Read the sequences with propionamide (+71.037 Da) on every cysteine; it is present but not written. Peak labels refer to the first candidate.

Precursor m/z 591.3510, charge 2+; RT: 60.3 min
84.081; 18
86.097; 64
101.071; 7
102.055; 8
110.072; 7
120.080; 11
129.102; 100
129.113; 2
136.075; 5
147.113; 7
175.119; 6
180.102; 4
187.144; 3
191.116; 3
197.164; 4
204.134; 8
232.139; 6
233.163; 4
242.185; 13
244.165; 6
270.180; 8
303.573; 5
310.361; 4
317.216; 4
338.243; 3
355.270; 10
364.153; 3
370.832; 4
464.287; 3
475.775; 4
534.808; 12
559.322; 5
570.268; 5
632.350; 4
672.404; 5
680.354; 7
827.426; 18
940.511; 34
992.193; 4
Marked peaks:
mz,ion
147.113,y1
204.134,y2
317.216,y3
464.287,y4
680.354,y6
827.426,y7
940.511,y8
534.808,y9(2+)
242.185,b2
355.270,b3
129.102,y1-H2O
338.243,b3-NH3
84.081,immonium K-NH3
86.097,immonium L/I
102.055,immonium E
120.080,immonium F
Sequence: IKLFSEFLGK
Estimated probability: 99%
Monoisotopic mass: 1180.6856 Da; Matched intensity: 75%; Backbone bonds with an ion: 8 of 9; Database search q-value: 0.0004; Measured neutral mass: 1180.687 Da

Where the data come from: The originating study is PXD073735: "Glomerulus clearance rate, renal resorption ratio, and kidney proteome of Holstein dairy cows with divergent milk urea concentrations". Sample source (organism): Bos taurus. Sample details: strain: German Holstein; material: kidney cortex and medulla; medium: total mixed ration, 15% crude protein. Proteolysis was carried out with trypsin. The instrument in this experiment was Q Exactive HF.